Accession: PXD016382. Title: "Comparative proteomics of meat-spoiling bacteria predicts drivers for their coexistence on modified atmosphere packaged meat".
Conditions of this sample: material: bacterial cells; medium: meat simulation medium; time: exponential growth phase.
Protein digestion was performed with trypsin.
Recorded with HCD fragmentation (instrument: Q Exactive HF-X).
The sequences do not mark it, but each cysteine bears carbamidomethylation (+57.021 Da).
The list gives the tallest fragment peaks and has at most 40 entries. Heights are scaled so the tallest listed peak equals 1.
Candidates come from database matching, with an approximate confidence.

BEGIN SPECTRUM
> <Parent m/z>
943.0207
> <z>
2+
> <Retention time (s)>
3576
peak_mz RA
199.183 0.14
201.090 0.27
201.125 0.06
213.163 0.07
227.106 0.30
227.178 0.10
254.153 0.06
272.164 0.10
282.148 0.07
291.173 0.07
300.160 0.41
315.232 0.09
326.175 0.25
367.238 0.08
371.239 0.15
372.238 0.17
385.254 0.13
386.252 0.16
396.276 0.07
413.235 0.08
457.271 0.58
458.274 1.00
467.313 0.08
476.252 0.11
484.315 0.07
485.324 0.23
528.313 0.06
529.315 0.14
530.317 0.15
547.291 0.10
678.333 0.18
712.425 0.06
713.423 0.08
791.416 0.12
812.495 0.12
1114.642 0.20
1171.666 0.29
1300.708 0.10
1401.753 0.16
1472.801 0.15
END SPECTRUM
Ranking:
1) EAVIATEGPLLIMAGAGSGK	99%
Modified residues: none; Elemental formula: C82H141N21O27S; Calculated mass: 1884.0026 Da; Precursor mass error: +12.8 ppm; Intensity explained: 34%; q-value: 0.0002; Protein match: ATP-dependent DNA helicase (pcrA, A0AAW9K382); Location: 17-36
Ion assignments: 201.09 (b2) | 272.16 (a3) | 282.15 (b3-H2O) | 291.17 (y3) | 300.16 (b3) | 476.25 (y6) | 547.29 (y7) | 678.33 (y8) | 791.42 (y9) | 1114.64 (y12) | 1171.67 (y13) | 1300.71 (y14) | 1401.75 (y15) | 1472.80 (y16)